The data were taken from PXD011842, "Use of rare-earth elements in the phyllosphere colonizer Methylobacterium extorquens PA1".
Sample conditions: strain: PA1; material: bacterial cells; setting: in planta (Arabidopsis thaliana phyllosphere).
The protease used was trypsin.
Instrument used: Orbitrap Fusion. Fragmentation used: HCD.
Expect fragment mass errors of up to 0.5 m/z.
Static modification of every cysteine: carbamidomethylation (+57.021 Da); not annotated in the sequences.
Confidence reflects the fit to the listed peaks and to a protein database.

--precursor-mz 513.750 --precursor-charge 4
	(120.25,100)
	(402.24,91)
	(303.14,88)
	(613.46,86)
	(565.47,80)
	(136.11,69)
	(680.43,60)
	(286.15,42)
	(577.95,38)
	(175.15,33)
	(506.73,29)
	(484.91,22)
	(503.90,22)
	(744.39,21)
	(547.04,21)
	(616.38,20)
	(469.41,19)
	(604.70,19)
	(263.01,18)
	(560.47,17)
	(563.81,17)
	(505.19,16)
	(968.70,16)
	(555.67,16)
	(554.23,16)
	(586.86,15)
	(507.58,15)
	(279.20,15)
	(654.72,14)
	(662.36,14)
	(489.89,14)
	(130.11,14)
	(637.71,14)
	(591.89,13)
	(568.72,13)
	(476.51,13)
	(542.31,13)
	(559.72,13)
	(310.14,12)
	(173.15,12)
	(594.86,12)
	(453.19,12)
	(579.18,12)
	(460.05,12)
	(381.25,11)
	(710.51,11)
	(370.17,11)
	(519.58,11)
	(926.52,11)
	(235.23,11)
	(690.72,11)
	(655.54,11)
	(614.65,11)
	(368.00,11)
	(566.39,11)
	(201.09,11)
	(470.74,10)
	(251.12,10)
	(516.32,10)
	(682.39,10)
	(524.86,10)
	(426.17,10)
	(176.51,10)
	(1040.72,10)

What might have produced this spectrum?
1. SLDHTKTNADAAFDYVQR, probability 99%

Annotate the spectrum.
mz,ion
175.15,y1
303.14,y2
402.24,y3
565.47,y4
680.43,y5
926.52,y16++
201.09,b2
453.19,b4
554.23,b5
682.39,b6
968.70,b9
484.91,b9++
542.31,b10++
577.95,b11++
613.46,b12++
744.39,b14++
286.15,y2-NH3
662.36,y5-H2O
173.15,a2
120.25,immonium F
136.11,immonium Y
566.39,y4 M+1

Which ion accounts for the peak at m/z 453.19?
Assignment for m/z 453.19: b4, i.e. the first 4 residues (SLDH), charge 1+.

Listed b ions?
b2, b4, b5, b6, b9, b10, b11, b12 and b14.

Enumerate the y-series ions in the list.
y1, y2, y3, y4, y5 and y16.

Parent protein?
Granule-associated 11 kDa protein (gap11, Q8GPM0), residues 59 to 76 (not unique: other genes encoding it, 1).